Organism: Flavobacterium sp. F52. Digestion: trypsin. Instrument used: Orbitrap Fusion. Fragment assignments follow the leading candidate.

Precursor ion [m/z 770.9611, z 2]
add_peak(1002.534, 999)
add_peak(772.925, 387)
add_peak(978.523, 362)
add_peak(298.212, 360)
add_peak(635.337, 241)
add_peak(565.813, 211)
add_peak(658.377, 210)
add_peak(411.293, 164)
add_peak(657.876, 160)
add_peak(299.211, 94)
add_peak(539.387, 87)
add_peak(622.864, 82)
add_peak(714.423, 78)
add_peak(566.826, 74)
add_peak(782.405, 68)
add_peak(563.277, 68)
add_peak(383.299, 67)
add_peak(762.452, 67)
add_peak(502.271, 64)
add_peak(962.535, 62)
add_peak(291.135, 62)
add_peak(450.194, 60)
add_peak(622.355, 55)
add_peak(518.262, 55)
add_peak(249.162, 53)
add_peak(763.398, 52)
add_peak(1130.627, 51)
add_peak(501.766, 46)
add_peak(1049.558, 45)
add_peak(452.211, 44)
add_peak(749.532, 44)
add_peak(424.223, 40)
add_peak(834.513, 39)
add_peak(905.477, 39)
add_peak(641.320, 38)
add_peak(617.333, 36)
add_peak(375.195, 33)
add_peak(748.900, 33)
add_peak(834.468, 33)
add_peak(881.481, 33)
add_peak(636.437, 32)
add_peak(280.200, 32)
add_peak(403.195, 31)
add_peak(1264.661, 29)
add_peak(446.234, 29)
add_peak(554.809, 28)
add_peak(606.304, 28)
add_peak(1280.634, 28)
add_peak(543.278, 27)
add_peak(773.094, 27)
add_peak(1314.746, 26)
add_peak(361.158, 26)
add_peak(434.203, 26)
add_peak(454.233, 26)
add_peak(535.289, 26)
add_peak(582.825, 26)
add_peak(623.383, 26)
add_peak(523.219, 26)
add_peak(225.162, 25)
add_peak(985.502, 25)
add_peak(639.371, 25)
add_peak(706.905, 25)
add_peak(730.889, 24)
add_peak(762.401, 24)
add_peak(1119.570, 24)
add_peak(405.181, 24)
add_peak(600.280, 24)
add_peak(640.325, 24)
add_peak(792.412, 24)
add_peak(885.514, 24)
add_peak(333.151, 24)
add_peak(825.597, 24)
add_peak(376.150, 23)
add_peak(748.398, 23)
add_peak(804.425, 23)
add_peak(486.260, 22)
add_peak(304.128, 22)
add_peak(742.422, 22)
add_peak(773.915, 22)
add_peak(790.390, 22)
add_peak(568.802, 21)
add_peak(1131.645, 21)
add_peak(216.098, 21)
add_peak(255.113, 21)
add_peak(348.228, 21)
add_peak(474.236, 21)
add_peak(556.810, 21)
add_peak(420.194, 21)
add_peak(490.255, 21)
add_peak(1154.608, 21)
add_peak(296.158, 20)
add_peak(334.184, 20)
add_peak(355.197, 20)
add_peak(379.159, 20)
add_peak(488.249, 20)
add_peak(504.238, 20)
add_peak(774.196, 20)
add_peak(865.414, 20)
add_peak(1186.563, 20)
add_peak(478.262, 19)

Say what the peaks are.
- y(6), 792.412
- y(7) +L, 905.477
- y(8) +P, 1002.534
- y(8) 2+, 501.766
- y(9) +K, 1130.627
- y(9) 2+, 565.813
- y(10) 2+ +L, 622.355
- y(11) +A, 1314.746
- y(11) 2+, 657.876
- y(12) 2+ +I, 714.423
- b(3) +LIA, 298.212
- b(4) +L, 411.293
- b(5) +K, 539.387
- b(6) +P, 636.437
- b(7) +L, 749.532
- y(8)-NH3, 985.502
- y(9)-H2O 2+, 556.810
- b(3)-H2O, 280.200
- a(4), 383.299
- precursor-NH3 2+, 762.452
- internal-LNEF, 504.238
- y(11) 2+ iso1, 658.377

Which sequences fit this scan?
LIALKPLNEFINR
Assignment confidence: 0.99
Likely interfering peptide: LYGSAAPVFPYDLK/2 at m/z 770.90, with b(6) 563.277, y(5) 635.337, y(6) 782.405, y(8) 978.523, y(9) 1049.558